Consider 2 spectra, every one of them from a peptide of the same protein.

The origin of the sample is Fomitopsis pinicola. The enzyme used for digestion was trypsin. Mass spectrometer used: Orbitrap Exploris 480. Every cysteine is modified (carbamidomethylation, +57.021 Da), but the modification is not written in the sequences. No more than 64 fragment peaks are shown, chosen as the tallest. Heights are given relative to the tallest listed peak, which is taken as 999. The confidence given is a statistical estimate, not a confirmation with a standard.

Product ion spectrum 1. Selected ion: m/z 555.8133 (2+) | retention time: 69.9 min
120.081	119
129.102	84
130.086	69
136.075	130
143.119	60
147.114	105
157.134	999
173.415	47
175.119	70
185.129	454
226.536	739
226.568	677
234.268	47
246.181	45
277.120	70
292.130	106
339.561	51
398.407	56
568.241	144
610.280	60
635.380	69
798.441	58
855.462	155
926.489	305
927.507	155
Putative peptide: ALAGYFEIVK (confidence 99%)
Peak assignments: 120.081: imm(F); 129.102: y1-H2O; 130.086: y1-NH3; 136.075: imm(Y); 147.114: y1; 157.134: a2; 185.129: b2; 246.181: y2; 277.120: FE internal; 292.130: AGY internal; 635.380: y5; 798.441: y6; 855.462: y7; 926.489: y8

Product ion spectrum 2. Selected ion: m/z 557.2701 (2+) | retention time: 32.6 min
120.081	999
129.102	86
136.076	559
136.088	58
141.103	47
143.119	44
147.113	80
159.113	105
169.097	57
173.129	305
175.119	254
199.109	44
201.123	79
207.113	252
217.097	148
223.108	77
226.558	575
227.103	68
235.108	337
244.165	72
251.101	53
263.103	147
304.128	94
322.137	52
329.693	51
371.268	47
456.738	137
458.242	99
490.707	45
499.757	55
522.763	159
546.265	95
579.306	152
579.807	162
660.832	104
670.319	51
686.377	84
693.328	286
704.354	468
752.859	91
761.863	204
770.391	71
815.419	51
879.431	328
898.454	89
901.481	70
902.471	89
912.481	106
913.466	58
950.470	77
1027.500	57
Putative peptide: YASVFQQDR (confidence 99%)
Peak assignments: 120.081: imm(F); 136.076: imm(Y); 175.119: y1; 207.113: a2; 217.097: b2-H2O; 235.108: b2; 304.128: b3-H2O; 322.137: b3; 546.265: y4; 693.328: y5; 879.431: y7; 950.470: y8

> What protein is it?
PCI domain-containing protein (FOMPIDRAFT_1146329, S8E7A2, Fomitopsis schrenkii).

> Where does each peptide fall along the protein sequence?
ALAGYFEIVK (321-330), YASVFQQDR (347-355).

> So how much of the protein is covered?
4% (19 of 503 residues).